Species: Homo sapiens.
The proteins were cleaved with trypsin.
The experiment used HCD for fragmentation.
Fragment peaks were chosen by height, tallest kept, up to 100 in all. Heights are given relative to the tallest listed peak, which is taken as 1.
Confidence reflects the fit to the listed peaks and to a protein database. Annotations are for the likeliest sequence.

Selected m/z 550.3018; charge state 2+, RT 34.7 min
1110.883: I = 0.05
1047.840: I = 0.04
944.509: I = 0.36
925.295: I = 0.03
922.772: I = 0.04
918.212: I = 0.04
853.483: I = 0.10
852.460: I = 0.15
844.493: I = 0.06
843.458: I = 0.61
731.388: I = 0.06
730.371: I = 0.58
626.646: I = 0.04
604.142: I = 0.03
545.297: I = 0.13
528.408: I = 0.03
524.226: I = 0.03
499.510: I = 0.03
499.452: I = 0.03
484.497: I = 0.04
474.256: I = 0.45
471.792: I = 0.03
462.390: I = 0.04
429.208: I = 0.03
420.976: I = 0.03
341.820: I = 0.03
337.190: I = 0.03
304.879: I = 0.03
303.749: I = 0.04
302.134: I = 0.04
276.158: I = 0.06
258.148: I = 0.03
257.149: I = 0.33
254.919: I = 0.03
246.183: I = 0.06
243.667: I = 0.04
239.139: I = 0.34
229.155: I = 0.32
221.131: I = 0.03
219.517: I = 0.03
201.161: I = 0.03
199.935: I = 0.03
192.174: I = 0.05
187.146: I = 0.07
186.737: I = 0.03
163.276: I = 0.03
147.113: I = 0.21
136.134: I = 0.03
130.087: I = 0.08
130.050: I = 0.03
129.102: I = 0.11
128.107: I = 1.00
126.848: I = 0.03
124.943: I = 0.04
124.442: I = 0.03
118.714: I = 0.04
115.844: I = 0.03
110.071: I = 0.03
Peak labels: y1 +K (147.113), y2 +E (276.158), y4 +PT (474.256), y5 +A (545.297), y7 +GQ (730.371), y8 +I (843.458), y9 +T (944.509), b2 +[Acetyl]-IT (257.149), y1-H2O (129.102), y1-NH3 (130.087), y2-H2O (258.148), b2-H2O (239.139), a1 (128.107), a2 (229.155)
Likeliest peptide: [Acetyl]-ITIGQAPTEK
Reliability: almost certain, 99%
Lower-ranked matches: none close
Modifications: acetylation on the N-terminus
Chemical formula: C48H82N12O17
Error: -2.8 ppm
Protein's organism: Homo sapiens
Residues whose order the peaks leave open: G4-Q5, P7-T8